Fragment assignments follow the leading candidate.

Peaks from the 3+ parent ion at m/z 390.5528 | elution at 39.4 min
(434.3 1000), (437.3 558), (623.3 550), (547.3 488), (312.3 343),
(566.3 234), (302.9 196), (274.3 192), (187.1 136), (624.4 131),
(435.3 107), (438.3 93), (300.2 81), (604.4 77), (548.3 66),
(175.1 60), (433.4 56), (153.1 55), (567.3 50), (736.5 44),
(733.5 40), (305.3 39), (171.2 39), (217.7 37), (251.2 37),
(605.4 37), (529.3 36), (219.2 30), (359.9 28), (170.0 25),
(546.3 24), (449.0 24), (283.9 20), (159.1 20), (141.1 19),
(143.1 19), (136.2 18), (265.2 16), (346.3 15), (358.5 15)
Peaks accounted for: y1 175.1 | y2 274.3 | y3 437.3 | y3++ 219.2 | y4 566.3 | y4++ 283.9 | y5 623.3 | y5++ 312.3 | y6 736.5 | b1 434.3 | b2 547.3 | b3 604.4 | b3++ 302.9 | b4 733.5 | b5++ 449.0 | b2-H2O 529.3 | Y immonium 136.2 | b1 isotope 435.3 | y3 isotope 438.3 | y4 isotope 567.3 | b3 isotope 605.4 | y5 isotope 624.4
Match: (+304.21)-EIGEYVR, probability 99%
Modified residues: an iTRAQ 8-plex tag on the N-terminus; Formula: C45[13C]7H84N13[15N]O16; Mass error: -2.5 ppm; Protein: H/ACA ribonucleoprotein complex subunit DKC1 (Dkc1, P40615); Protein positions: 83-89; Observed mass: 1168.637 Da

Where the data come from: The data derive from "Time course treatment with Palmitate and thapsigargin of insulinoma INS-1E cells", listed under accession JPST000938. This sample is of Rattus rattus origin. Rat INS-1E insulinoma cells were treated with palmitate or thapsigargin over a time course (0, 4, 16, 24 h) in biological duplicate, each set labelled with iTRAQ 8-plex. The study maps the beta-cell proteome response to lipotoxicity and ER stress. Conditions of this sample: material: INS-1E insulinoma cells; strain: INS-1E. Proteolytic enzyme: trypsin. Instrument used: LTQ Orbitrap Velos. Fragmentation used: CID. Fragment m/z values are accurate only to about 0.5.